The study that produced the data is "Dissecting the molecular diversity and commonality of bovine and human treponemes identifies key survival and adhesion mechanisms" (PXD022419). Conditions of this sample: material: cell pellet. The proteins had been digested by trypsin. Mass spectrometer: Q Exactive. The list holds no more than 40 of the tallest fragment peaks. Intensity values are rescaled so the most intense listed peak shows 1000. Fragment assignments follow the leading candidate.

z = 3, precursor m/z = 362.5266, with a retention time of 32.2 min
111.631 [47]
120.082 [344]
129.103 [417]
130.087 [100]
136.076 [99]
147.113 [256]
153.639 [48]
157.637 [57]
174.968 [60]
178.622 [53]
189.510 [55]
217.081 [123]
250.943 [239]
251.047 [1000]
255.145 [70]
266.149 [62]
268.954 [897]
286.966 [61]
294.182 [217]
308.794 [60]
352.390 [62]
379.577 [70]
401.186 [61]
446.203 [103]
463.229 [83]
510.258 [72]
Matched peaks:
120.082	imm(F)
129.103	y(1)-H2O
130.087	y(1)-NH3
136.076	imm(Y)
147.113	y(1)
294.182	y(2)
446.203	b(4)-NH3
463.229	b(4)
510.258	y(4)
Suggested sequence: KYGNISEFK, probability 99%
Mods: none; Calculated mass: 1084.5553 Da; Precursor mass error: +2.4 ppm; Explained intensity: 36%; Bonds covered: 4 of 8; Protein match: Lipoprotein (HMPREF9195_02372, A0AA87NN64); Observed mass: 1084.558 Da; Order not fixed by the main ion series: K1-N4, S6-E7